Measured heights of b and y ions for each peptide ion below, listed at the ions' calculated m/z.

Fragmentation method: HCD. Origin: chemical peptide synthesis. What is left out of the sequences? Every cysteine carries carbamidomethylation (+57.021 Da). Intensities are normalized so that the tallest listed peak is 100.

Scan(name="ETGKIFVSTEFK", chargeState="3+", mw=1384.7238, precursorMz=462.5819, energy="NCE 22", m_z=[611.304, 710.372, 524.271, 578.324, 306.155, 294.181, 355.690, 423.224, 628.848, 262.639, 676.366, 857.440, 147.113, 231.098, 429.224, 970.524], y=[100, 24, 21, 13, 12, 11, 7, 7, 5, 3, 3, 3, 2, 2, 2, 2], assignment=["y5", "y6", "y4", "y10 2+", "y5 2+", "y2", "y6 2+", "y3", "y11 2+", "y4 2+", "b6", "y7", "y1", "b2", "y7 2+", "y8"])

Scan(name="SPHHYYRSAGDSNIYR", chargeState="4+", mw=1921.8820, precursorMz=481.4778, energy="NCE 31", m_z=[338.182, 636.281, 451.266, 175.119, 679.797, 736.819, 322.151, 565.309, 793.361, 424.523, 185.092, 459.210, 529.243, 226.137, 732.847, 801.376, 534.587, 580.273], y=[100, 33, 31, 16, 14, 14, 9, 8, 8, 7, 6, 5, 5, 4, 4, 4, 2, 2], assignment=["y2", "b11 2+", "y3", "y1", "b12 2+", "b13 2+", "b3", "y4", "b14 2+", "b11 3+", "b2", "b4", "b14 3+", "y3 2+", "y12 2+", "y13 2+", "y13 3+", "y14 3+"])

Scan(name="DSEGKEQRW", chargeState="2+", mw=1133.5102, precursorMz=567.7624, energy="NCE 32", m_z=[803.416, 618.299, 510.249, 489.257, 402.212, 932.458, 746.394, 465.717, 203.066, 466.733, 373.701, 361.198, 646.268, 205.097, 332.109, 930.428], y=[100, 89, 63, 50, 38, 27, 26, 24, 20, 18, 10, 9, 8, 7, 5, 5], assignment=["y6", "y4", "y8 2+", "y3", "y6 2+", "y7", "y5", "b8 2+", "b2", "y7 2+", "y5 2+", "y2", "b6", "y1", "b3", "b8"])

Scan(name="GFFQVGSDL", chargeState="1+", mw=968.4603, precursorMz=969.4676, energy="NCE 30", m_z=[352.166, 480.224, 490.251, 205.097, 579.293, 334.161, 247.129, 391.182, 618.309, 636.314, 723.346, 132.102], y=[100, 59, 48, 42, 36, 17, 15, 13, 10, 8, 4, 3], assignment=["b3", "b4", "y5", "b2", "b5", "y3", "y2", "y4", "y6", "b6", "b7", "y1"])

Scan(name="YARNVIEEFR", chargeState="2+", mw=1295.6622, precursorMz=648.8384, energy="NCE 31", m_z=[322.187, 975.489, 846.447, 906.468, 175.119, 693.357, 451.230, 717.404, 391.209, 1122.558, 580.273, 792.425, 604.320, 235.108, 505.252, 531.788, 567.307], y=[100, 88, 33, 27, 26, 23, 19, 14, 12, 12, 11, 11, 7, 6, 5, 4, 4], assignment=["y2", "b8", "b7", "y7", "y1", "y5", "y3", "b6", "b3", "b9", "y4", "y6", "b5", "b2", "b4", "y8 2+", "y9 2+"])

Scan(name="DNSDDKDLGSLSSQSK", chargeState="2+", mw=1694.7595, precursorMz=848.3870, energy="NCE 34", m_z=[793.405, 234.145, 1021.516, 536.267, 230.077, 906.489, 449.235, 790.285, 147.113, 649.352, 362.203, 736.384, 790.874, 547.163, 575.309, 903.369, 733.852, 1149.611, 317.109, 432.136, 1264.638, 632.823, 1047.422, 675.258, 960.391, 1466.697, 1160.507, 690.336], y=[100, 76, 62, 61, 57, 54, 49, 45, 30, 24, 21, 21, 20, 17, 17, 17, 15, 15, 11, 11, 11, 10, 10, 9, 8, 7, 6, 5], assignment=["y8", "y2", "y10", "y5", "b2", "y9", "y4", "b7", "y1", "y6", "y3", "y7", "y15 2+", "b5", "y11 2+", "b8", "y14 2+", "y11", "b3", "b4", "y12", "y12 2+", "b10", "b6", "b9", "y14", "b11", "y13 2+"])

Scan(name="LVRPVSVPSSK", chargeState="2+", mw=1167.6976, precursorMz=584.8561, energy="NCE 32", m_z=[751.482, 418.230, 234.145, 935.567, 147.113, 652.414, 369.261, 1022.599, 800.451, 321.177, 565.382, 213.160, 424.771, 517.298, 604.330, 326.711, 956.552, 400.729, 478.780, 528.314], y=[100, 73, 34, 23, 20, 20, 16, 14, 11, 8, 5, 3, 3, 3, 3, 2, 2, 1, 1, 1], assignment=["b7", "y4", "y2", "b9", "y1", "b6", "b3", "b10", "y8", "y3", "b5", "b2", "b8 2+", "y5", "y6", "b6 2+", "y9", "y8 2+", "y9 2+", "y10 2+"])

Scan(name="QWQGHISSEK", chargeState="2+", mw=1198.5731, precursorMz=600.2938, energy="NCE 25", m_z=[885.442, 757.384, 450.219, 315.145, 563.304, 536.265, 147.113, 700.362, 363.187, 443.225, 750.368, 443.204, 1053.475, 1071.522, 276.155, 637.284, 837.400, 350.685, 527.241, 379.196, 500.225], y=[100, 98, 54, 40, 37, 32, 26, 20, 17, 13, 13, 12, 12, 12, 8, 6, 6, 5, 5, 4, 3], assignment=["y8", "y7", "y4", "b2", "y5", "y9 2+", "y1", "y6", "y3", "y8 2+", "b6", "b3", "b9", "y9", "y2", "b5", "b7", "y6 2+", "b9 2+", "y7 2+", "b4"])